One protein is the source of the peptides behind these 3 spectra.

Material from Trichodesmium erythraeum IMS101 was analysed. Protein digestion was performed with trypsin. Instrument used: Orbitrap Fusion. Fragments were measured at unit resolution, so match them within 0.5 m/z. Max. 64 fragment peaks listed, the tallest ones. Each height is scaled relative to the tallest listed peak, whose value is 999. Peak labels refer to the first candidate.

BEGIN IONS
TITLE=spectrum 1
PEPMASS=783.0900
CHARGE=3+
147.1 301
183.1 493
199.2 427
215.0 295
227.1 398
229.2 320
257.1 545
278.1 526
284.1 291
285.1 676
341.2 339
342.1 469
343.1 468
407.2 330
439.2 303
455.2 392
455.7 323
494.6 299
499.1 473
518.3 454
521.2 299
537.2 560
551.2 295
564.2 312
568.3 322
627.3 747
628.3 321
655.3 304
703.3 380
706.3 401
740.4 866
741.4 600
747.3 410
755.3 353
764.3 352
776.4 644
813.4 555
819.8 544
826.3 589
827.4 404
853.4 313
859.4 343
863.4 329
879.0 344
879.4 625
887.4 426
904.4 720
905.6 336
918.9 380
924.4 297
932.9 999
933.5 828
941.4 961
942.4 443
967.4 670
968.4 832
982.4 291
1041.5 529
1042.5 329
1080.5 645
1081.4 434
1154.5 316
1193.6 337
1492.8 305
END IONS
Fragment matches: {"740.4": "b6", "627.3": "b5", "904.4": "y8", "285.1": "b2", "967.4": "b9", "1080.5": "b10", "776.4": "y7", "879.4": "b16++", "257.1": "a2", "1041.5": "y9", "278.1": "y2", "499.1": "b4", "1081.4": "b10 isotope", "1193.6": "b11", "905.6": "y8 isotope", "407.2": "y3", "1042.5": "y9 isotope", "455.7": "b8++", "628.3": "b5 isotope", "1154.5": "y10", "853.4": "b7", "147.1": "y1", "521.2": "y9++"}
Proposed sequence: HFDVQLLGGIILHQGQIAEMK (98%)

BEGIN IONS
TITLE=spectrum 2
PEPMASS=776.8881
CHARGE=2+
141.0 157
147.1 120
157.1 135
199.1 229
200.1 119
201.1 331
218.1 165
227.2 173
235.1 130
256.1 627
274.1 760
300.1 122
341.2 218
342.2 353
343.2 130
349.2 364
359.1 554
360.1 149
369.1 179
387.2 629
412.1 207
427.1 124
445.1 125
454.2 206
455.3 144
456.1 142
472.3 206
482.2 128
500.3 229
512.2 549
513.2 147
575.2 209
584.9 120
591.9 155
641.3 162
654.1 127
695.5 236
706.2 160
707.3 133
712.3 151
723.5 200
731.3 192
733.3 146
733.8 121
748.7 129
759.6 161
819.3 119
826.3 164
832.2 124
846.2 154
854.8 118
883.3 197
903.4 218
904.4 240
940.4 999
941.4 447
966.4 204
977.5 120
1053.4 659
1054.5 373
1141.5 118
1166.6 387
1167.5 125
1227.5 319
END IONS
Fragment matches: {"940.4": "y9", "274.1": "b3", "1053.4": "y10", "387.2": "b4", "256.1": "b3-H2O", "512.2": "y4", "941.4": "y9 isotope", "1166.6": "y11", "1054.5": "y10 isotope", "349.2": "y3", "201.1": "y2-NH3", "500.3": "b5", "472.3": "a5", "883.3": "y8", "369.1": "b4-H2O", "218.1": "y2", "826.3": "y7", "641.3": "y5", "141.0": "b2-H2O", "712.3": "y6", "513.2": "y4 isotope", "482.2": "b5-H2O", "1167.5": "y11 isotope", "147.1": "y1"}
Proposed sequence: GTDIILGGNAEYMAK (99%)

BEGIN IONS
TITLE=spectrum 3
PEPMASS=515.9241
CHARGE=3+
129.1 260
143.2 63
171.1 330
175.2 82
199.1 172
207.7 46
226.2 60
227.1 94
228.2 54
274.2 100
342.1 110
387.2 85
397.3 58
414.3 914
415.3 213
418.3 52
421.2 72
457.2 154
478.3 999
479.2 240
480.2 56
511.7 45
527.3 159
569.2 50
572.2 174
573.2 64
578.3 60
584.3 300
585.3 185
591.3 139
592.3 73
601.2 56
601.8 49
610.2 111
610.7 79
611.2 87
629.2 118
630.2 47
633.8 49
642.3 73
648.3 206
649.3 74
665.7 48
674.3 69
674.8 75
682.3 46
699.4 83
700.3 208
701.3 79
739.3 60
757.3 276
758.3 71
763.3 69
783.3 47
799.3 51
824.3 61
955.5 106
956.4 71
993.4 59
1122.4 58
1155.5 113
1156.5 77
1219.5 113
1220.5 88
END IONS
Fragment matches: {"478.3": "y4", "171.1": "a2", "479.2": "y4 isotope", "648.3": "y6", "199.1": "b2", "591.3": "y5", "1219.5": "y11", "610.2": "y11++", "955.5": "b9", "274.2": "y2", "1220.5": "y11 isotope", "175.2": "y1", "649.3": "y6 isotope", "421.2": "y3", "956.4": "b9 isotope", "674.3": "y12++", "763.3": "y7", "993.4": "y9", "1122.4": "y10", "783.3": "b7"}
Proposed sequence: VVKPEDDDGLGM[Oxidation]VR (99%)

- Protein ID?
  Protein translocase subunit SecA (secA, Q10VW7).

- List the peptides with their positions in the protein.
  HFDVQLLGGIILHQGQIAEMK (86-106), GTDIILGGNAEYMAK (497-511), VVKPEDDDGLGMVR (522-535).

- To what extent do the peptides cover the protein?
  Of 936 residues, they cover 50 (5%).